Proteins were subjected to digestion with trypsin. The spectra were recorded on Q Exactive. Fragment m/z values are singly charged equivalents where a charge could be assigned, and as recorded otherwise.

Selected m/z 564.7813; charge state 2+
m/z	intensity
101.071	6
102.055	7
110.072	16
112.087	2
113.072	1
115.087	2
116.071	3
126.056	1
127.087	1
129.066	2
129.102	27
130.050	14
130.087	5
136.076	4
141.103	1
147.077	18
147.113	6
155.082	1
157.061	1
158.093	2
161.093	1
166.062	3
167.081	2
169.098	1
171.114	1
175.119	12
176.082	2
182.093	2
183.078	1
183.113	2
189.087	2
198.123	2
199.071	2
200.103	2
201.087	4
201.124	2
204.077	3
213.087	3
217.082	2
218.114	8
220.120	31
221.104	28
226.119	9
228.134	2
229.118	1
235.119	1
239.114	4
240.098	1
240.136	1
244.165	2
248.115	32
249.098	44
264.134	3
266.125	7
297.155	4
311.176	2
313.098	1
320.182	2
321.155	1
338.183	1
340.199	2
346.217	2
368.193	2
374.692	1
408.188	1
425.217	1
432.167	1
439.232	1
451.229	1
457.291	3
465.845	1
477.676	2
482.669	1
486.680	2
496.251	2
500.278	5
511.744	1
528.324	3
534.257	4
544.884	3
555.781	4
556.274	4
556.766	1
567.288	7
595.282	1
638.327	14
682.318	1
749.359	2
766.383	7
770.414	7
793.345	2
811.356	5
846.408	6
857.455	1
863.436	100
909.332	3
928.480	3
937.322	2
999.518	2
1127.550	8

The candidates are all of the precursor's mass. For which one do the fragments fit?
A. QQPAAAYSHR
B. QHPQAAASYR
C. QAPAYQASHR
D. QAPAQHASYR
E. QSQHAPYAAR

Candidate B. How many b and y ions match? 4 for A, 9 for B, 4 for C, 7 for D and 1 for E.

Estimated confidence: high
Annotated peaks:
101.071,a1
110.072,imm H
112.087,imm R-NH3
136.076,imm Y
158.093,y1-NH3
175.119,y1
198.123,int(PQ-CO)
200.103,int(QA)
226.119,int(PQ)
235.119,int(HP)
248.115,b2-H2O
249.098,b2-NH3
266.125,b2
297.155,int(PQA)
321.155,y2-NH3
338.183,y2
368.193,int(PQAA)
374.692,y7-H2O(2+)
408.188,y3-NH3
425.217,y3
439.232,int(PQAAA)
496.251,y4
555.781,p-H2O(2+)
556.274,p-NH3(2+)
567.288,y5
638.327,y6
749.359,y7-NH3
766.383,y7
846.408,y8-NH3
863.436,y8